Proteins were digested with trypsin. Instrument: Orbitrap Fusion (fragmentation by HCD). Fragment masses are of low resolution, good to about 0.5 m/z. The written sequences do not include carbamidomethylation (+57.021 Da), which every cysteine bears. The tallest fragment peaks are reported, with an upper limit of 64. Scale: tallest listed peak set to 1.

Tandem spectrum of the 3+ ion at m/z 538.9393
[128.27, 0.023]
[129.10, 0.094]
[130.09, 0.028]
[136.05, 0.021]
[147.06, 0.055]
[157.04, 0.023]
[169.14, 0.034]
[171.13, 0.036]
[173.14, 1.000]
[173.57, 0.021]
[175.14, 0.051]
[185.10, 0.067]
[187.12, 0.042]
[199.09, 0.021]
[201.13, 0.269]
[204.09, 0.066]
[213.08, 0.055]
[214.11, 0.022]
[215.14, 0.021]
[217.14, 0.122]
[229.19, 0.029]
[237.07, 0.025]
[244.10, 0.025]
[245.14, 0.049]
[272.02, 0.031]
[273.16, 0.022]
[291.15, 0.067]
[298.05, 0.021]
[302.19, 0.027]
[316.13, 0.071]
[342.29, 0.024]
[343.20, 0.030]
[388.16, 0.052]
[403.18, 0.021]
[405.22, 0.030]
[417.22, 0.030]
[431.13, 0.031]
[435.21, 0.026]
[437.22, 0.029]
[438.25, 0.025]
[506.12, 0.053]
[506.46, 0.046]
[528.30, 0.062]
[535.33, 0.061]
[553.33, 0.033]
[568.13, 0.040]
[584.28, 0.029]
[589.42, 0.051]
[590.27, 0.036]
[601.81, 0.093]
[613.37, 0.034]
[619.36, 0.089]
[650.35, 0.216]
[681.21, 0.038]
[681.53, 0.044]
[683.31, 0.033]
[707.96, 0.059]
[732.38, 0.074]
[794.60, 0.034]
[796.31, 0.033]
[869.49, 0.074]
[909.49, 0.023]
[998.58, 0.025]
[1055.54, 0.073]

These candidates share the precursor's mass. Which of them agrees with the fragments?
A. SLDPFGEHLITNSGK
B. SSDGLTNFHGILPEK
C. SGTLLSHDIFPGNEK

Final answer: A, SLDPFGEHLITNSGK. b and y ion matches: 17 for A, 4 for B and 4 for C.

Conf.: 99%
Explained peaks: 147.06 = y1; 204.09 = y2; 291.15 = y3; 405.22 = y4; 619.36 = y6; 732.38 = y7; 869.49 = y8; 435.21 = y8++; 998.58 = y9; 1055.54 = y10; 528.30 = y10++; 601.81 = y11++; 650.35 = y12++; 707.96 = y13++; 201.13 = b2; 316.13 = b3; 129.10 = y1-H2O; 187.12 = y2-NH3; 388.16 = y4-NH3; 173.14 = a2